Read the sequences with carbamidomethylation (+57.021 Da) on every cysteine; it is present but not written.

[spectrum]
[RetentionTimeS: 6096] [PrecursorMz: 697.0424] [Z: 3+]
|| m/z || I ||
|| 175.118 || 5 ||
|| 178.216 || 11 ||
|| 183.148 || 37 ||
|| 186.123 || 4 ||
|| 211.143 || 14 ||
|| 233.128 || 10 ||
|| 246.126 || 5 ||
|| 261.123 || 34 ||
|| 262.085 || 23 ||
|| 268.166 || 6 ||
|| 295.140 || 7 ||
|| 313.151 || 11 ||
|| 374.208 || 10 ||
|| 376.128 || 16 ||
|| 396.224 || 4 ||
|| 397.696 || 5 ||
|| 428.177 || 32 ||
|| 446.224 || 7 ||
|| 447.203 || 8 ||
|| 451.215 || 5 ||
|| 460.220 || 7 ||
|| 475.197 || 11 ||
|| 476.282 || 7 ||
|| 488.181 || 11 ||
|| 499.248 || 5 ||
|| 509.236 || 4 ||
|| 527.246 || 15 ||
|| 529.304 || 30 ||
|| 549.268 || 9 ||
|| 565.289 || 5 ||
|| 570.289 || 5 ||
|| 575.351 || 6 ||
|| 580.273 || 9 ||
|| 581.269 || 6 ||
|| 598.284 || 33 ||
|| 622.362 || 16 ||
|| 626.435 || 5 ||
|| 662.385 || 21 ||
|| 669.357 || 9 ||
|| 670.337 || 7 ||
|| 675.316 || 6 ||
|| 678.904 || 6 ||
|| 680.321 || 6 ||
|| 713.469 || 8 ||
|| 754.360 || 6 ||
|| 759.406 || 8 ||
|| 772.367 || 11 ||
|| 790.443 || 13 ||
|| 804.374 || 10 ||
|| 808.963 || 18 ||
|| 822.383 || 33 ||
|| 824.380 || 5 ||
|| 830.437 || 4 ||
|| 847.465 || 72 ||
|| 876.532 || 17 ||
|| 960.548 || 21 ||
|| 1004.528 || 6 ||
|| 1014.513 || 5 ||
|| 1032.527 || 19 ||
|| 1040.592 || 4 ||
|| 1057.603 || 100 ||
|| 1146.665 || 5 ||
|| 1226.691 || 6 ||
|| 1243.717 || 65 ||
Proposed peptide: CLKDGTFPLPIGQSVTVTR (99%)
Chemical formula: C92H153N25O28S
Precursor mass error: +0.8 ppm
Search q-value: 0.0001
Measured neutral mass: 2088.105 Da
Residues the ladder does not order: C1-T6, T16-T18
Peaks accounted for: y1 175.118, int PL-CO 183.148, int PL 211.143, a2 246.126, int PIG 268.166, int PIGQ 396.224, b8-H2O^2+ 451.215, b8^2+ 460.220, y4 476.282, y10^2+ 529.304, b10^2+ 565.289, y5 575.351, y6 662.385, b6 675.316, y7 790.443, b7-H2O 804.374, b7 822.383, y8-NH3 830.437, y8 847.465, y9 960.548, a9 1004.528, b9-H2O 1014.513, b9 1032.527, y10 1057.603
Likely co-fragmented peptide: TCNVPYIPNGVYSPLRIK, 3+, precursor 697.71. Ions: b2 262.085, b3 376.128, b4 475.197, y5 626.435, y6 713.469, y7 876.532, y10 1146.665, y11 1243.717

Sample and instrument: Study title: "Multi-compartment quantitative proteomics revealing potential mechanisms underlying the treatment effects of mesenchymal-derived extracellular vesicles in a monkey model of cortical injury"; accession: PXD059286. Taxon: Macaca mulatta. Conditions of this sample: material: depleted plasma; health: cortical injury of primary motor cortex; time: 14 days after injury (before second infusion). Digestion protease: trypsin. Acquisition: HCD on Orbitrap Fusion Lumos.